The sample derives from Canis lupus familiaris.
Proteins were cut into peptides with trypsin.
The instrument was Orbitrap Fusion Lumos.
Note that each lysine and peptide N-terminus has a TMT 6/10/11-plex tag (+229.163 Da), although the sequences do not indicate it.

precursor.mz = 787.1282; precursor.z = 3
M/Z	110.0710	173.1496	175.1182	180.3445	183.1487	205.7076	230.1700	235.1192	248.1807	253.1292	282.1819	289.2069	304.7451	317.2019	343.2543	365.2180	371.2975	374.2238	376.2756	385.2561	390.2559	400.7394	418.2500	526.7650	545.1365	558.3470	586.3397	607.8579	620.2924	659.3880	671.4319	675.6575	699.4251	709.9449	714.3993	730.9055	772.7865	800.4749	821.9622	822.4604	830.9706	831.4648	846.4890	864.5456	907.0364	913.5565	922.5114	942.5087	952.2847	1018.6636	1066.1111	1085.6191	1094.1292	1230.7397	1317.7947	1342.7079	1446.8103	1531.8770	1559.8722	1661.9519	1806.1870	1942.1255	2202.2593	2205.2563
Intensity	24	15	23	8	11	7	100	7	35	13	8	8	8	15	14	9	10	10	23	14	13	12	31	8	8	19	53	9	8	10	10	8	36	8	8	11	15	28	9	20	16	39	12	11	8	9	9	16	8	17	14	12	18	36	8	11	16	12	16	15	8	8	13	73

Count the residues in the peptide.
Peptide length = 17 residues.

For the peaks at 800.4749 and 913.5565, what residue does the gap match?
The separation is 113.0816, consistent with leucine or isoleucine (L/I) at residue mass 113.0841.

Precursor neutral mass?
2358.363 Da, i.e. (m/z − 1.00728) × 3.

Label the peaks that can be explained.
230.1700 intact tag
586.3397 b4
1230.7397 y8
699.4251 b5
418.2500 b2
800.4749 b6
175.1182 y1
822.4604 y12-NH3 2+
558.3470 y7-H2O 2+
1018.6636 y6
1446.8103 y10
830.9706 y12 2+
317.2019 b1
385.2561 y3
390.2559 a2
846.4890 internal PDIKY
659.3880 y9 2+
671.4319 a5
913.5565 b7
821.9622 y12-H2O 2+
1942.1255 y15
282.1819 internal PAI
289.2069 a1

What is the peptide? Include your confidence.
STPAITLESPDIKYPLR
Est. probability: 0.99
Lower-ranked matches: none found

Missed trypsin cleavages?
The number of missed sites is 1: after K13.

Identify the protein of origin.
NADH-cytochrome b5 reductase 3 (CYB5R3, Q0X0E5), residues 30 to 46.